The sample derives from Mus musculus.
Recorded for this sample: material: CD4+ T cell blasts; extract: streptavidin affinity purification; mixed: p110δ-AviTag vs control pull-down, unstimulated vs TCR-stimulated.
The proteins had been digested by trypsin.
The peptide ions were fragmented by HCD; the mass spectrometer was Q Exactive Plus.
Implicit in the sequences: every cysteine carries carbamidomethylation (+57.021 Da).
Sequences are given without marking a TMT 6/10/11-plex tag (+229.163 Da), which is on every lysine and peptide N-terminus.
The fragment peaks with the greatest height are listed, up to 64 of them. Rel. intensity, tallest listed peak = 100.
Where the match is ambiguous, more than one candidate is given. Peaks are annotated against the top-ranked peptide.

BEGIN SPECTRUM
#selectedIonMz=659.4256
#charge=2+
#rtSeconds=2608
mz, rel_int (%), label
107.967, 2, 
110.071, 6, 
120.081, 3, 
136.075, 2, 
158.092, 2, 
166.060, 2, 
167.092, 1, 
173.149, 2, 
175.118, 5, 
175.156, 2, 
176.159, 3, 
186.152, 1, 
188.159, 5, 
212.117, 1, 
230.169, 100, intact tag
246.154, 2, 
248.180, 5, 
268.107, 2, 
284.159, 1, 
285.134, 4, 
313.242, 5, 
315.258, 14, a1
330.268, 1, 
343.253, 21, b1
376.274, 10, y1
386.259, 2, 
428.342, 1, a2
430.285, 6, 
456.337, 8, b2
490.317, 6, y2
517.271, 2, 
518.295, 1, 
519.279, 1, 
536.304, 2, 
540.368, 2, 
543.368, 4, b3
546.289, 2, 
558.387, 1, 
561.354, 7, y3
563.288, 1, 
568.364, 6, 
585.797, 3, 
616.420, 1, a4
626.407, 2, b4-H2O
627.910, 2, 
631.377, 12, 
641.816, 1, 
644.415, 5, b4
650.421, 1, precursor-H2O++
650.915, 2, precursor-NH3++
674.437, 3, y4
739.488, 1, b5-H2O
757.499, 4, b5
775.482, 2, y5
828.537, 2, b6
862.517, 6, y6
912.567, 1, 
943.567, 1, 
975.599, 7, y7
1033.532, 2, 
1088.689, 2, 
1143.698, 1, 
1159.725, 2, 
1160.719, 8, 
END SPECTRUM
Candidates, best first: {"IISTLANK": 0.99}
Chemical formula: C54[13C]8H110N12[15N]2O16; Calculated monoisotopic mass: 1316.8433 Da; Mass error: -5.1 ppm; Explained intensity: 63%; Measured neutral mass: 1316.837 Da; Residues the ladder does not order: none